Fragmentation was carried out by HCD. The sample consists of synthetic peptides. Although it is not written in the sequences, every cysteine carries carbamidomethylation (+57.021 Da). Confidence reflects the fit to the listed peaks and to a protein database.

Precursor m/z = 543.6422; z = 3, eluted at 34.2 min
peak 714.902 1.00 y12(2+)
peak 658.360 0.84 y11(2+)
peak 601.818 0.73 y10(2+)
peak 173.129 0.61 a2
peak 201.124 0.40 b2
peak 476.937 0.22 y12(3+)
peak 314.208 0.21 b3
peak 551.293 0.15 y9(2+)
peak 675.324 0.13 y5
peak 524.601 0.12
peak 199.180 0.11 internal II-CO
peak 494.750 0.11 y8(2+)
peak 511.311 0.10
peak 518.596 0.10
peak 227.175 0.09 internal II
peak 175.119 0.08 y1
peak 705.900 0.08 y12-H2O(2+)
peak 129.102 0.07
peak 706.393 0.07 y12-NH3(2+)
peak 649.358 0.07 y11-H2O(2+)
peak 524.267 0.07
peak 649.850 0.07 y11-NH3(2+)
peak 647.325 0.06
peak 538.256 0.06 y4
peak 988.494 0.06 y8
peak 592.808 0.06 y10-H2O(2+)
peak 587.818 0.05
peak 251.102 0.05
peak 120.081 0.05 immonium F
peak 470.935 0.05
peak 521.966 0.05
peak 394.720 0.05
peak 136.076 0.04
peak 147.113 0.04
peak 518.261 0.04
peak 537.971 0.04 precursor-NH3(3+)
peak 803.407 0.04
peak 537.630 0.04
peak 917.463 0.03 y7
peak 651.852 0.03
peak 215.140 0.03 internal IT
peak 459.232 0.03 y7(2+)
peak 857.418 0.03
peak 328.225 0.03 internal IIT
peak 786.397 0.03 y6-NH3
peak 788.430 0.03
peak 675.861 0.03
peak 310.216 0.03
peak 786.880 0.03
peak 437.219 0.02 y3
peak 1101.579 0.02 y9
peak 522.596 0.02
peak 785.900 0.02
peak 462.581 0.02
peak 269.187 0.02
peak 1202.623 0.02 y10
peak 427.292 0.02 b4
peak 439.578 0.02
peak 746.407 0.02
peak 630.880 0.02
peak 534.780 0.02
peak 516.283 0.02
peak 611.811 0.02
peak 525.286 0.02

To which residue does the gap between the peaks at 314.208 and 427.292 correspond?
Observed difference: 113.084. Matching residue: leucine or isoleucine (L/I). Residue mass: 113.084.

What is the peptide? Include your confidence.
SIIITLANKHTFDR
Assignment confidence: 0.99